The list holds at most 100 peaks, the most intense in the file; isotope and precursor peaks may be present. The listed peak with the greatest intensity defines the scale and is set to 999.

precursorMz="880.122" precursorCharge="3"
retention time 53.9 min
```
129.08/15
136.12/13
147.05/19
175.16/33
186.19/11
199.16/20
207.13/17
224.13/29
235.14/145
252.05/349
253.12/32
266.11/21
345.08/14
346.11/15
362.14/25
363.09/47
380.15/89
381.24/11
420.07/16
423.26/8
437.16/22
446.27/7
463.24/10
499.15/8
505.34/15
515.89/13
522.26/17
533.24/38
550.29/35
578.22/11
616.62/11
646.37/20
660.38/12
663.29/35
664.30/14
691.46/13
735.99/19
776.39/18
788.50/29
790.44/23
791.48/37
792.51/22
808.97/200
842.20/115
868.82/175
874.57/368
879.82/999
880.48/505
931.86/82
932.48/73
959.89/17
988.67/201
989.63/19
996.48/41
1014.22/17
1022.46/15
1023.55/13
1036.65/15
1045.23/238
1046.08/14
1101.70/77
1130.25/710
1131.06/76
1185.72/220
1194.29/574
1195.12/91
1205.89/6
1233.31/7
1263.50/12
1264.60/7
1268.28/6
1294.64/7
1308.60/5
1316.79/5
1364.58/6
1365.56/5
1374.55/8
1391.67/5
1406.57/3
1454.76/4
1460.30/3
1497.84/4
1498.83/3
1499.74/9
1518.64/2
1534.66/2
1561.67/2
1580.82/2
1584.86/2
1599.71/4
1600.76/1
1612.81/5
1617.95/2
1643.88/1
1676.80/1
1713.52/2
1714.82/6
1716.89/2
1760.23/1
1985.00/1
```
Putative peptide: NHQGLLLMDTTFRDAHQSLLATR - confident, 98%
Modifications: none; Theoretical neutral mass: 2637.3446 Da; Share of listed intensity explained: 51%; Cleavages seen: 11 of 22; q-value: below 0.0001; Precursor neutral mass: 2637.344 Da; Order not shown by the fragments: M8-D9, T10-D14, A15-H16, Q17-T22
Labelled peaks: 175.16 [y1] | 224.13 [a2] | 235.14 [b2-NH3] | 252.05 [b2] | 362.14 [b3-H2O] | 363.09 [b3-NH3] | 380.15 [b3] | 381.24 [b3 isotope] | 420.07 [b4-NH3] | 437.16 [b4] | 522.26 [a5] | 533.24 [b5-NH3] | 550.29 [b5] | 646.37 [b6-NH3] | 663.29 [b6] | 664.30 [b6 isotope] | 776.39 [b7] | 788.50 [y7] | 808.97 [y14^2+] | 842.20 [y22^3+] | 931.86 [y16^2+] | 988.67 [y17^2+] | 996.48 [y9] | 1022.46 [b9] | 1045.23 [y18^2+] | 1101.70 [y19^2+] | 1130.25 [y20^2+] | 1194.29 [y21^2+]

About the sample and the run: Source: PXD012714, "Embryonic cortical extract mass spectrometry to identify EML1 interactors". The sample under study is from Mus musculus. Protein digestion was performed with trypsin. The instrument in this experiment was Orbitrap Fusion; ions were fragmented by HCD. Fragment masses are of low resolution, good to about 0.5 m/z.